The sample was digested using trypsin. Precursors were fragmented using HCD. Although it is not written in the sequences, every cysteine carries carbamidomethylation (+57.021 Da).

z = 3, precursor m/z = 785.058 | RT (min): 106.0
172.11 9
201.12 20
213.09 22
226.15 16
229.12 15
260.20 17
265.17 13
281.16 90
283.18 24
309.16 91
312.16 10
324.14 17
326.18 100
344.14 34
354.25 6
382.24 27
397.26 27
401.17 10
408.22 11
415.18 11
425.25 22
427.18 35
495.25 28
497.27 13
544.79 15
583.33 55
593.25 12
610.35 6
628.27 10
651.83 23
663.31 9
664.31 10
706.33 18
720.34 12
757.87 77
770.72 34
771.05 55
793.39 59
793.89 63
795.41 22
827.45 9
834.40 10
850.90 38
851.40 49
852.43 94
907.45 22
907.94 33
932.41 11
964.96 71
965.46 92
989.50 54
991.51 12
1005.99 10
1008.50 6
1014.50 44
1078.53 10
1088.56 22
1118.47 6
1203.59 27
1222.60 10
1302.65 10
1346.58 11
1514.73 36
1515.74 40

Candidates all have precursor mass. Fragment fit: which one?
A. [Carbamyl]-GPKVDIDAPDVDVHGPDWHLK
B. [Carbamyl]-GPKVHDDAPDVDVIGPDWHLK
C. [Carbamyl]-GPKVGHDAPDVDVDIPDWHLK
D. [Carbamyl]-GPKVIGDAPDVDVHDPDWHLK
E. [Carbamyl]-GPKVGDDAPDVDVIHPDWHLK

Candidate A, [Carbamyl]-GPKVDIDAPDVDVHGPDWHLK. Tally of matched b and y ions: 22 for A, 10 for B, 9 for C, 9 for D and 9 for E.

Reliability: firm, 99%
What each peak is: 326.18 -> b(3), 852.43 -> y(7), 965.46 -> y(17)^2 M+1, 309.16 -> b(3)-17, 757.87 -> y(13)^2, 964.96 -> y(17)^2, 793.89 -> y(14)^2 M+1, 793.39 -> y(14)^2, 583.33 -> y(4), 989.50 -> y(8), 851.40 -> y(15)^2 M+1, 1014.50 -> y(18)^2, 1515.74 -> y(13) M+1, 850.90 -> y(15)^2, 1514.73 -> y(13), 427.18 -> internal PDVD, 344.14 -> internal DID, 495.25 -> y(8)^2, 397.26 -> y(3), 1203.59 -> y(10), 651.83 -> y(11)^2, 907.45 -> y(16)^2, 213.09 -> internal PD, 795.41 -> y(6), 425.25 -> b(4), 1088.56 -> y(9), 201.12 -> internal DI-28, 260.20 -> y(2), 324.14 -> internal WH, 226.15 -> internal PK, 544.79 -> y(9)^2, 229.12 -> internal DI, 415.18 -> internal DIDA, 408.22 -> b(4)-17, 1302.65 -> y(11), 1005.99 -> y(18)-17^2, 1078.53 -> y(19)^2, 312.16 -> internal PDV, 663.31 -> internal PDVDVH